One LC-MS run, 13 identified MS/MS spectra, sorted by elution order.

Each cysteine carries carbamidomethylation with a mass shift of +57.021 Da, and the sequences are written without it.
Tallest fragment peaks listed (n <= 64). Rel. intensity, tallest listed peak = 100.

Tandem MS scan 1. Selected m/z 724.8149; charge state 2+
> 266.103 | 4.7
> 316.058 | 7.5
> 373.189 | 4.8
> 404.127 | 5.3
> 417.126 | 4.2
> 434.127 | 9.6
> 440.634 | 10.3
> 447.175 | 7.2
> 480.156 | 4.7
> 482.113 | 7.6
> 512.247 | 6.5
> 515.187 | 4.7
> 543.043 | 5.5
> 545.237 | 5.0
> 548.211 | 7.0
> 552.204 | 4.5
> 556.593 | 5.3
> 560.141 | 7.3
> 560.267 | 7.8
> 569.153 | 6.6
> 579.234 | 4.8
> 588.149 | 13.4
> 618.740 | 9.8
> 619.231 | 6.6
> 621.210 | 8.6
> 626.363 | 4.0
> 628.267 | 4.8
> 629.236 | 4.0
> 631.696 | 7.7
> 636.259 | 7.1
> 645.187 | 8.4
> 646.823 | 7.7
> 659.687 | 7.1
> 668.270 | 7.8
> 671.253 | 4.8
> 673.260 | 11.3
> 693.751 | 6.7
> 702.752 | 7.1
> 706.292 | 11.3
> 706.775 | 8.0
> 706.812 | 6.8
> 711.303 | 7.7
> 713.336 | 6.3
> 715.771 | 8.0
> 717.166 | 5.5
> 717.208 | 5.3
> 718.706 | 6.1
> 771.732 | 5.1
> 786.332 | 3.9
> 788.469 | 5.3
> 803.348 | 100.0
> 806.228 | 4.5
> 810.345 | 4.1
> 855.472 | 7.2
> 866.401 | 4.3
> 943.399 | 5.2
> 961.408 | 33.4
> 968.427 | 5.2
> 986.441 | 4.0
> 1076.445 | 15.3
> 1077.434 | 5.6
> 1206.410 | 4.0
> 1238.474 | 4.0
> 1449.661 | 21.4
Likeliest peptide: LVCDGTPQCQDR (confidence 0.99)
Precursor mass error: -2.2 ppm
Matched intensity: 37%
Measured neutral mass: 1447.615 Da
Peak annotations: y6 at 803.348, y8 at 961.408, y9 at 1076.445, y5 at 706.292, y10^2+ at 618.740, y11^2+ at 668.270, y8-H2O at 943.399, b5 at 545.237, b3 at 373.189, b6-H2O at 628.267, int(PQCQD) at 629.236, y6-NH3 at 786.332

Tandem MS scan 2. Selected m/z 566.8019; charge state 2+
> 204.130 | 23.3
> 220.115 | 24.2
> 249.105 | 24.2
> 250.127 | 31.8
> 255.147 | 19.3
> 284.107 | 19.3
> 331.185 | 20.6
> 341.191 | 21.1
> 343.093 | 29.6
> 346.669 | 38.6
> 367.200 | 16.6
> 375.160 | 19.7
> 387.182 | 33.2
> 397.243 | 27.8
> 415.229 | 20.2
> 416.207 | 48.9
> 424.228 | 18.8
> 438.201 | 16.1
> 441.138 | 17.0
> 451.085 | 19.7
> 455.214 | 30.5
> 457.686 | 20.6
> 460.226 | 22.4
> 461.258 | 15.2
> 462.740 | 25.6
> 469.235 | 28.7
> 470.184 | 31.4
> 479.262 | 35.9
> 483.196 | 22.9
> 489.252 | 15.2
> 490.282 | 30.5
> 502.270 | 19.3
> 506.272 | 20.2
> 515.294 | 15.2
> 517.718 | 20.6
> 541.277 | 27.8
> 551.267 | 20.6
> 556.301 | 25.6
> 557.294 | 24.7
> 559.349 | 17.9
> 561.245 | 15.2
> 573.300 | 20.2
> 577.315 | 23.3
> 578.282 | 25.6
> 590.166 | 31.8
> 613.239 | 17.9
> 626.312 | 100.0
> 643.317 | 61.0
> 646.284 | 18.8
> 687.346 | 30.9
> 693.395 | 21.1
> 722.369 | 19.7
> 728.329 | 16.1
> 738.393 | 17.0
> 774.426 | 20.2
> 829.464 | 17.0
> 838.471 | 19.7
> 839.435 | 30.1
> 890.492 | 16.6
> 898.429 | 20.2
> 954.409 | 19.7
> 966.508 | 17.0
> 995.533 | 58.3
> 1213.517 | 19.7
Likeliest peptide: HSAFLSLTEK (confidence 0.90)
Precursor mass error: -2.8 ppm
Matched intensity: 15%
Measured neutral mass: 1131.589 Da
Peak annotations: b6 at 643.317, y9 at 995.533, y4 at 490.282, b8-H2O at 839.435, y5 at 577.315, b7-H2O at 738.393, y8-H2O at 890.492

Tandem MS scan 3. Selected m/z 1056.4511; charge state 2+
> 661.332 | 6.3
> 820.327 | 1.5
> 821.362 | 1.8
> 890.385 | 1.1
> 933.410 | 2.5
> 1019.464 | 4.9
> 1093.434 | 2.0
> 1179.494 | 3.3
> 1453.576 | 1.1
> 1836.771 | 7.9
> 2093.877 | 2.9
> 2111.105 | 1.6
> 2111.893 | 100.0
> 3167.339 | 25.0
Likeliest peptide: FQGPTCEICPTCPGVCTK (confidence 0.90)
Precursor mass error: -3.2 ppm
Matched intensity: 81%
Measured neutral mass: 2110.888 Da
Peak annotations: prec at 2111.893, y16 at 1836.771, y6 at 661.332, y9 at 1019.464, y10 at 1179.494, b8 at 933.410, b9 at 1093.434, y7 at 821.362, b7 at 820.327, y15^2+ at 890.385

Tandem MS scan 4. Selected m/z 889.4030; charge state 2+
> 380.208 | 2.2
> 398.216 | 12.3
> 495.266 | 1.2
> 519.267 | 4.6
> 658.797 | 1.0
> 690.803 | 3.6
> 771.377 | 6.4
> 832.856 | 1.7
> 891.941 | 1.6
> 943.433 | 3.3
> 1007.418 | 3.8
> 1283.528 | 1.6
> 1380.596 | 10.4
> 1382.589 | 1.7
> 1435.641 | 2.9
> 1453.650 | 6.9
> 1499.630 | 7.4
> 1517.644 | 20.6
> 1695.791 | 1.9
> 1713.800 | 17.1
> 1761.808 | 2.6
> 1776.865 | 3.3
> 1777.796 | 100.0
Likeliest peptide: LFHPFEPEM[+15.9949]DACIR (confidence 0.90)
Precursor mass error: -2.8 ppm
Matched intensity: 84%
Measured neutral mass: 1776.791 Da
Peak annotations: prec at 1777.796, y12 at 1517.644, b3 at 398.216, y11 at 1380.596, y12-H2O at 1499.630, y12-CH4SO at 1453.650, b6 at 771.377, y4 at 519.267, y8 at 1007.418, y11^2+ at 690.803, b3-H2O at 380.208, y13^2+ at 832.856, y10 at 1283.528, b4 at 495.266, y11-CH4SO^2+ at 658.797

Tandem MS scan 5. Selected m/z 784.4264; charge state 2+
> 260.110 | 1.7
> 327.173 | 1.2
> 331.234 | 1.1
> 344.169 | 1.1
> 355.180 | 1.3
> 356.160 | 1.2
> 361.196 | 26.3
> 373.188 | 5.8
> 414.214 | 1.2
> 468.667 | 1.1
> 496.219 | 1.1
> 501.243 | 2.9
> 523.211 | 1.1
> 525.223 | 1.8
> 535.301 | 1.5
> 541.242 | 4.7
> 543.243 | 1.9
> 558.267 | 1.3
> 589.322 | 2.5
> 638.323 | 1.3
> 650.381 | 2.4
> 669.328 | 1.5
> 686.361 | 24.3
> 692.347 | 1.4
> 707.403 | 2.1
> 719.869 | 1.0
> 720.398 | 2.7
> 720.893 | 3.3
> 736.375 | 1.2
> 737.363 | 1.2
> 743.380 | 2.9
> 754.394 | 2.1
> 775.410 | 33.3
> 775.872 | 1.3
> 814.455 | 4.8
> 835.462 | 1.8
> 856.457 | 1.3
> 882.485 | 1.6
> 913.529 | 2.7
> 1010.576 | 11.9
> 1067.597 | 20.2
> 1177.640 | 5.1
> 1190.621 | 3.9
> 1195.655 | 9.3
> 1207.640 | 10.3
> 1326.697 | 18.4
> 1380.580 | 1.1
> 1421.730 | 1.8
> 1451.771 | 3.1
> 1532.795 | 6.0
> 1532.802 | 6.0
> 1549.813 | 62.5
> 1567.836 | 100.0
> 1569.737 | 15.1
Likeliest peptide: QLMQGPVKPLDWR (confidence 0.99)
Precursor mass error: +2.7 ppm
Matched intensity: 72%
Measured neutral mass: 1566.838 Da
Peak annotations: prec at 1567.836, prec-H2O^2+ at 775.410, y2 at 361.196, y5 at 686.361, y9 at 1067.597, y11 at 1326.697, y8 at 1010.576, b11 at 1207.640, y10 at 1195.655, b3 at 373.188, y10-H2O at 1177.640, y6 at 814.455, b5-NH3 at 541.242, b11-NH3 at 1190.621, y12^2+ iso1 at 720.893, b4 at 501.243, y12^2+ at 720.398, y7 at 913.529, y10-H2O^2+ at 589.322, int(PVKPLD) at 650.381, b7 at 754.394, b8 at 882.485, y5-NH3 at 669.328, b5 at 558.267, b3-H2O at 355.180, b7-NH3 at 737.363, b3-NH3 at 356.160, b7-H2O at 736.375, y2-NH3 at 344.169

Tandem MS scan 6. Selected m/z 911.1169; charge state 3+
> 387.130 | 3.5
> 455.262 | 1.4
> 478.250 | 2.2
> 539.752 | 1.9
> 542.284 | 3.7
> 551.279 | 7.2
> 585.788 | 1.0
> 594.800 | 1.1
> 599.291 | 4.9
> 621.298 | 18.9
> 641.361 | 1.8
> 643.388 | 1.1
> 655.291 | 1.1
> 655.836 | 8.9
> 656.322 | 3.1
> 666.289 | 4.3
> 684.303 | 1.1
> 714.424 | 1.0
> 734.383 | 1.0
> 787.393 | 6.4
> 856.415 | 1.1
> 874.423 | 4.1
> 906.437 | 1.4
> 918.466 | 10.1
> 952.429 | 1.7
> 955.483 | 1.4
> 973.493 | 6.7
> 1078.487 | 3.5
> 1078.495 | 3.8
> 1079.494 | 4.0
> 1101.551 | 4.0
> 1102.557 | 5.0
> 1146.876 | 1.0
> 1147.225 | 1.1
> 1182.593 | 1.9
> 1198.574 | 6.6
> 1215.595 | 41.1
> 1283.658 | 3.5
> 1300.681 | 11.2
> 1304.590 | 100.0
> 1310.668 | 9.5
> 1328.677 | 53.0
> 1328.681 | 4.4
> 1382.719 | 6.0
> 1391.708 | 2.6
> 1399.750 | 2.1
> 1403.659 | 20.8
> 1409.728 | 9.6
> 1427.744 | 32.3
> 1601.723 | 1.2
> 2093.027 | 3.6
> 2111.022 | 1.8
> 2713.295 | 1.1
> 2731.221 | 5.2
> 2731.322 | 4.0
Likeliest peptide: TIRDDSVSVQNIVPECPSIPYGER (confidence 0.90)
Precursor mass error: +0.2 ppm
Matched intensity: 77%
Measured neutral mass: 2730.329 Da
Peak annotations: y11 at 1304.590, b11 at 1215.595, b13 at 1427.744, y12 at 1403.659, y5 at 621.298, a12 at 1300.681, y8 at 918.466, b13-H2O at 1409.728, b12-H2O at 1310.668, b12-H2O^2+ at 655.836, b10^2+ at 551.279, b9 at 973.493, b11-NH3 at 1198.574, b7 at 787.393, b10 iso1 at 1102.557, b11-H2O^2+ at 599.291, b12 at 1328.681, b8 at 874.423, b10 at 1101.551, y9 iso1 at 1079.494, prec at 2731.322, y9 at 1078.495, b19-H2O at 2093.027, int(PEC) at 387.130, a13 at 1399.750, y9^2+ at 539.752, b19 at 2111.022, b9-H2O at 955.483, int(VQNI) at 455.262, b8-H2O at 856.415, int(PECPSI) at 684.303, y6 at 734.383

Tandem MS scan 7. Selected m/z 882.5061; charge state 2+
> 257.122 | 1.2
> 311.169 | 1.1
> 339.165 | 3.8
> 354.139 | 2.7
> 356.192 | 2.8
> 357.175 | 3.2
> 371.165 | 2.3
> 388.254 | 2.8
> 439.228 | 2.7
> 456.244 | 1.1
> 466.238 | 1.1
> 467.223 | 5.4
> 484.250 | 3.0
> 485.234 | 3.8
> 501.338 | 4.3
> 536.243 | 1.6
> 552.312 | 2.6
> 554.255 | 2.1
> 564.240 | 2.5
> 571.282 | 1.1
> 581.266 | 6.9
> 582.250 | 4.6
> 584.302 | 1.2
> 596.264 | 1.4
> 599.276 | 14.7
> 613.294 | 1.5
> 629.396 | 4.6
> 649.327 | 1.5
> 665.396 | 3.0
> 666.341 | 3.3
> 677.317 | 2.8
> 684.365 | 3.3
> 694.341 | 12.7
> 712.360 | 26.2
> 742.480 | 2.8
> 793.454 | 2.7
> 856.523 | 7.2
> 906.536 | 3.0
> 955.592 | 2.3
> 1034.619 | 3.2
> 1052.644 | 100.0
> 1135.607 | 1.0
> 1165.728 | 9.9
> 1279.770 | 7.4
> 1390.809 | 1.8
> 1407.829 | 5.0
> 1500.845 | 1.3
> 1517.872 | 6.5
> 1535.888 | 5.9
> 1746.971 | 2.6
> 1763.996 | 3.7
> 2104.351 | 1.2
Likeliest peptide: EVQQNIPVNLQIQLK (confidence 0.99)
Precursor mass error: +2.0 ppm
Matched intensity: 81%
Measured neutral mass: 1762.998 Da
Peak annotations: y9 at 1052.644, b6 at 712.360, b5 at 599.276, y10 at 1165.728, y11 at 1279.770, y7 at 856.523, b5-H2O at 581.266, y13 at 1535.888, b4-H2O at 467.223, y12 at 1407.829, y5 at 629.396, b5-NH3 at 582.250, y4 at 501.338, b4 at 485.234, b3-H2O at 339.165, prec at 1763.996, a6 at 684.365, b3 at 357.175, int(QQNI) at 484.250, int(PVNLQI) at 665.396, y6 at 742.480, int(VQQ) at 356.192, y3 at 388.254, int(PVNLQ) at 552.312, int(QQN) at 371.165, y8 at 955.592, y12-NH3 at 1390.809, int(QQ) at 257.122, a5 at 571.282, int(PVN) at 311.169, b10 at 1135.607

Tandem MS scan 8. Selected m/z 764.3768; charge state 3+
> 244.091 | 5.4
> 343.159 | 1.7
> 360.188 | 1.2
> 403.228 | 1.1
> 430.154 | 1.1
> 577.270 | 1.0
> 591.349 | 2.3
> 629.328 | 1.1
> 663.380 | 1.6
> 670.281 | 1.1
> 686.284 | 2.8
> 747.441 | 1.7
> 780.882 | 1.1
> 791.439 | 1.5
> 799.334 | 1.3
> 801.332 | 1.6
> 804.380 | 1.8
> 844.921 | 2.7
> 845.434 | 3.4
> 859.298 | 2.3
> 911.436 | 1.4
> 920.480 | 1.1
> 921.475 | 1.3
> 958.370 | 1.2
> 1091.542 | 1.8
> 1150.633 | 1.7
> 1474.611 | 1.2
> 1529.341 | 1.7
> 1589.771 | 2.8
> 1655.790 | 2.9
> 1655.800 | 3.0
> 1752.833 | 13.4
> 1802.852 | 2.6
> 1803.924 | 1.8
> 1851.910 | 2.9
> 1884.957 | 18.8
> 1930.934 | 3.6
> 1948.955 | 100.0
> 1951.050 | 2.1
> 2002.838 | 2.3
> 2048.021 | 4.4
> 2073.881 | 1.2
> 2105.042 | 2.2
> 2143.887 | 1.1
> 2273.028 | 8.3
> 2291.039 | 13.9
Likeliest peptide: DAGVPVYM[+15.9949]YEFQQRPSIFK (confidence 0.99)
Precursor mass error: -0.3 ppm
Matched intensity: 69%
Measured neutral mass: 2290.109 Da
Peak annotations: y15 at 1948.955, y15-CH4SO at 1884.957, y13 at 1752.833, b3 at 244.091, y16 at 2048.021, y15-H2O at 1930.934, y14 at 1851.910, y12 at 1589.771, y5 at 591.349, y17 at 2105.042, b4 at 343.159, y6 at 747.441, y9 at 1150.633, int(PVYM[+15.9949]YE) at 799.334, int(PVY) at 360.188

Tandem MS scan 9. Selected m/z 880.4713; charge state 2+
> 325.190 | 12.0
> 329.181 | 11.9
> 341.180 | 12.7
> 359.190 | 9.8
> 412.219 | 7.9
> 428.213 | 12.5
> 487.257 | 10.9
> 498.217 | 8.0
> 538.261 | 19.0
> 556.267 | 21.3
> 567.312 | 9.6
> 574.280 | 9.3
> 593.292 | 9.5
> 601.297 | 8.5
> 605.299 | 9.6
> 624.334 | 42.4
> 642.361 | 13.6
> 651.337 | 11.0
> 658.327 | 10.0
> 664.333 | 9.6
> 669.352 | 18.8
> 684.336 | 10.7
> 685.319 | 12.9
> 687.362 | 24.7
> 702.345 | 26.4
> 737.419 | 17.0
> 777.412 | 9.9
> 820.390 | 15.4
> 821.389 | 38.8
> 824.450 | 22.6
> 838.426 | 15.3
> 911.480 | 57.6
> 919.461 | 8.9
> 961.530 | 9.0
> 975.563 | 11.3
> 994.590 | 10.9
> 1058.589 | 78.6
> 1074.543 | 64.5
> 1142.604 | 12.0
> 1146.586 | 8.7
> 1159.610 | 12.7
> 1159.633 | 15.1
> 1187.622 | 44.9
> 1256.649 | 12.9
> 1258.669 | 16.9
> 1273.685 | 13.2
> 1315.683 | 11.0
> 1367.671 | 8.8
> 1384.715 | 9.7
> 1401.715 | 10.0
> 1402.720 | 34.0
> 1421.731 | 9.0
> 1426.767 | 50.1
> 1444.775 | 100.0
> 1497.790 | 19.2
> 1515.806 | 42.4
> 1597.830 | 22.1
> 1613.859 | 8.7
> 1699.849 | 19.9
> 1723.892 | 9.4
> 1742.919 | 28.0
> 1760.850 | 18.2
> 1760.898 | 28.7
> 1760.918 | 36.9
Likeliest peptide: MLLENTPALIEM[+15.9949]QIK (confidence 0.99)
Precursor mass error: +1.2 ppm
Matched intensity: 26%
Measured neutral mass: 1758.928 Da
Peak annotations: y9 at 1058.589, y13 at 1515.806, y12 at 1402.720, b6 at 702.345, y13-H2O at 1497.790, y10 at 1159.633, y11 at 1273.685, b6-NH3 at 685.319, y11-NH3 at 1256.649, y10-NH3 at 1142.604, y9-CH4SO at 994.590, b4 at 487.257, b6-H2O at 684.336, y6 at 777.412, y12-H2O at 1384.715, y5 at 664.333, y8 at 961.530, b5 at 601.297
Likely also present: GSTLSQIYSSLGYSGLK, charge 2, m/z 880.96; its peaks: b4 at 359.190, y5 at 567.312, b6 at 574.280, y6 at 624.334, b7 at 687.362, y7 at 737.419, y8 at 824.450, y9 at 911.480, y10 at 1074.543, y11 at 1187.622, y12 at 1315.683

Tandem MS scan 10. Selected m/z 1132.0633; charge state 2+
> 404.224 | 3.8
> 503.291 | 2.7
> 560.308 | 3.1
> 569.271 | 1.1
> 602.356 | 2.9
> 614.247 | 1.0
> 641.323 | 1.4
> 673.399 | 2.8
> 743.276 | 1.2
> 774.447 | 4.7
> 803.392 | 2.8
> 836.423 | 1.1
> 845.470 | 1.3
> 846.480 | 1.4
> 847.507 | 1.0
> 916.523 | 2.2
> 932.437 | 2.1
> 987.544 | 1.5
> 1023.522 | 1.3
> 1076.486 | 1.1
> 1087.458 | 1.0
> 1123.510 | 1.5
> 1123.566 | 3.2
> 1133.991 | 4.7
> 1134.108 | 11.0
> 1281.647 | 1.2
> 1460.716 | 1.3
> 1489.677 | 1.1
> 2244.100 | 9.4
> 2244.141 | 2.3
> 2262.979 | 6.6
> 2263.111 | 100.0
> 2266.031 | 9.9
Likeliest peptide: AFLEVNEEGSEAAAATAVVATGR (confidence 0.99)
Precursor mass error: -0.3 ppm
Matched intensity: 71%
Measured neutral mass: 2262.112 Da
Peak annotations: prec at 2263.111, y8 at 774.447, y4 at 404.224, prec-NH3^2+ at 1123.566, b5 at 560.308, y6 at 602.356, y7 at 673.399, b7 at 803.392, y5 at 503.291, y10 at 916.523, b8 at 932.437, y11 at 987.544, y9 iso1 at 846.480, y9 at 845.470, y16 at 1460.716, b10 at 1076.486, b15 at 1489.677

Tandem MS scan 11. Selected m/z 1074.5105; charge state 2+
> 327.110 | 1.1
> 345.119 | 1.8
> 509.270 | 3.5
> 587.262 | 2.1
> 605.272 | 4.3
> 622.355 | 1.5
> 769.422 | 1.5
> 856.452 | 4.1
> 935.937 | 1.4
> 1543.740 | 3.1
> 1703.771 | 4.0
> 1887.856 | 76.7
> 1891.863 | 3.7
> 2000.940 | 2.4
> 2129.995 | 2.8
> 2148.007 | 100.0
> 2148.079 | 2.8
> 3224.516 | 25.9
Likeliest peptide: FLPSCPDCTTISFISQFK (confidence 0.90)
Precursor mass error: -0.1 ppm
Matched intensity: 85%
Measured neutral mass: 2147.006 Da
Peak annotations: prec at 2148.007, y16 at 1887.856, b5 at 605.272, y7 at 856.452, y14 at 1703.771, y4 at 509.270, y13 at 1543.740, y17 at 2000.940, b5-H2O at 587.262, int(PSC) at 345.119, y6 at 769.422, y5 at 622.355, int(PSC-H2O) at 327.110

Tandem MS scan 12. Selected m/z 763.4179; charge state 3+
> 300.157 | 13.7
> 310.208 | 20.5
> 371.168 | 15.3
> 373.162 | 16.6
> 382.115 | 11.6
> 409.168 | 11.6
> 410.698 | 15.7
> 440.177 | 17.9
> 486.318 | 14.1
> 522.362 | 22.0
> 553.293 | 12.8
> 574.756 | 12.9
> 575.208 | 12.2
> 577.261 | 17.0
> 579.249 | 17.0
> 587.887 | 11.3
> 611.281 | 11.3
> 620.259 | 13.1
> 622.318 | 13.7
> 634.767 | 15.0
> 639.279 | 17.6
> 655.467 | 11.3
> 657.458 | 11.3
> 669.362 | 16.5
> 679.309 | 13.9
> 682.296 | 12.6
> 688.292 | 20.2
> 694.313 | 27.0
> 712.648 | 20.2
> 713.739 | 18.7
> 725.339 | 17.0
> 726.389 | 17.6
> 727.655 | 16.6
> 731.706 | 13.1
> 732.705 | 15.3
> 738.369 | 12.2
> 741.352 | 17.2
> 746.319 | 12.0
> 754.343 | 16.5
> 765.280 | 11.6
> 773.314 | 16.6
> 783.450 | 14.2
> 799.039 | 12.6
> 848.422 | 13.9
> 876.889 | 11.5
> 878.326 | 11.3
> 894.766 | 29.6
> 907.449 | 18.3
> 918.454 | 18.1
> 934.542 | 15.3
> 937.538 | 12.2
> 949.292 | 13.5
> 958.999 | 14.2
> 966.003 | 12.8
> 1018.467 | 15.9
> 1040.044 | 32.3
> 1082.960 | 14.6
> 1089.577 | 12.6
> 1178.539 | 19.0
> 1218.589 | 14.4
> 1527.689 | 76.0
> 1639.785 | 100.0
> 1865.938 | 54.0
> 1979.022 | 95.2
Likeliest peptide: LPVIVQYADDIKLPTNFDAR (confidence 0.90)
Precursor mass error: +4.6 ppm
Matched intensity: 20%
Measured neutral mass: 2287.232 Da
Peak annotations: y17 at 1979.022, y16 at 1865.938, b5 at 522.362, b3 at 310.208, b12-H2O^2+ at 669.362, y7^2+ at 410.698, b14^2+ at 783.450, y13^2+ at 738.369

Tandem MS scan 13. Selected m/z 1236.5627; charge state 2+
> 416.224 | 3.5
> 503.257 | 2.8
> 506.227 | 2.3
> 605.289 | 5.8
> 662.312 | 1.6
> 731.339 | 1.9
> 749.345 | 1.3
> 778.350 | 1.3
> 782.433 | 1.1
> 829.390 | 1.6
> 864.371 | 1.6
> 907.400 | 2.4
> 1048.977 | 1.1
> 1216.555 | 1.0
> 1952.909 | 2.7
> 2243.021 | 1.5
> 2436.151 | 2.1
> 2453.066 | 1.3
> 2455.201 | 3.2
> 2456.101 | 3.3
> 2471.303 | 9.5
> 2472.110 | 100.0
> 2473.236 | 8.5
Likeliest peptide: TEFQVGSDIMLACLESGMSPSGR (confidence 0.90)
Precursor mass error: -0.9 ppm
Matched intensity: 77%
Measured neutral mass: 2471.111 Da
Peak annotations: prec at 2472.110, b5 at 605.289, y4 at 416.224, y5 at 503.257, y9 at 907.400, b4 at 506.227, b7-H2O at 731.339, b8 at 864.371, b6 at 662.312, b7 at 749.345, y8 at 778.350

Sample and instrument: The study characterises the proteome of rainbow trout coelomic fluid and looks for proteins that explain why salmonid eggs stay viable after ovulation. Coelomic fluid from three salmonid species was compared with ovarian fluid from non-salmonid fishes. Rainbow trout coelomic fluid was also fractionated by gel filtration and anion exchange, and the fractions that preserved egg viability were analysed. For digestion, trypsin was used. MS/MS acquired on timsTOF Pro.